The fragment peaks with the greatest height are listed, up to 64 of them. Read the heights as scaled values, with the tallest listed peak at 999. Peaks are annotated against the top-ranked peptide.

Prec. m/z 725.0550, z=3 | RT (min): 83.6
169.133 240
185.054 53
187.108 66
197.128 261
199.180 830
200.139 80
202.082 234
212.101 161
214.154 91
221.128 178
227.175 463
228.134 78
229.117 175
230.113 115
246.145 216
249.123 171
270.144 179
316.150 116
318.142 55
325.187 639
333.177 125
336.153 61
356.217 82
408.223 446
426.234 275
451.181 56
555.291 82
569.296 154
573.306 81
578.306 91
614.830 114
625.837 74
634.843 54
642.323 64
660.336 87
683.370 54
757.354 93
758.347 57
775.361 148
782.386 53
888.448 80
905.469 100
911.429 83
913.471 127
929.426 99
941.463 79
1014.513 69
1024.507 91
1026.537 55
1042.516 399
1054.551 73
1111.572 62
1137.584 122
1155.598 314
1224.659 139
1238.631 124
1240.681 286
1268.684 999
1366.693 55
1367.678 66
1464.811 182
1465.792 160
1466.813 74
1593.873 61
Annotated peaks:
| m/z | ion |
|---|---|
| 246.145 | y2 +NL |
| 333.177 | y3 +S |
| 905.469 | y8 |
| 227.175 | b2 +LL |
| 356.217 | b3 +E |
| 941.463 | b8 |
| 1054.551 | b9 +I |
| 1155.598 | b10 +T |
| 578.306 | b10++ |
| 1268.684 | b11 +I |
| 634.843 | b11++ |
| 683.370 | b12++ +P |
| 1464.811 | b13 +V |
| 228.134 | y2-H2O |
| 229.117 | y2-NH3 |
| 316.150 | y3-NH3 |
| 888.448 | y8-NH3 |
| 1137.584 | b10-H2O |
| 569.296 | b10-H2O++ |
| 625.837 | b11-H2O++ |
| 199.180 | a2 |
| 913.471 | a8 |
| 1240.681 | a11 |
| 169.133 | internal PV-CO |
| 197.128 | internal PV |
| 202.082 | internal SN |
| 212.101 | internal QT-H2O |
| 221.128 | internal TF-CO |
| 230.113 | internal QT |
| 249.123 | internal TF |
| 318.142 | internal TFS-H2O |
| 325.187 | internal PVQ |
| 336.153 | internal TFS |
| 426.234 | internal PVQT |
| 660.336 | internal PVQTFS |
Likeliest peptide: LLEGEENRITIPVQTFSNL
Estimated probability: 99%
Could also be: none
Modifications: none
Calculated mass: 2172.1426 Da
Mass error: +0.2 ppm
Explained intensity: 70%
Protein: Glial fibrillary acidic protein (GFAP, P14136)
Position in protein: 369-387
Species: Homo sapiens
Stretches of unproven order: G4-R8, Q14-F16, N18-L19

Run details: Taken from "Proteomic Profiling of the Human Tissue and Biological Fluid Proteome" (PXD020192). The biological source of the sample is Homo sapiens. The sample: material: medulla oblongata; clinical group: normal. Digestion was done with trypsin. Fragmentation was carried out by HCD, with Q Exactive HF as the instrument.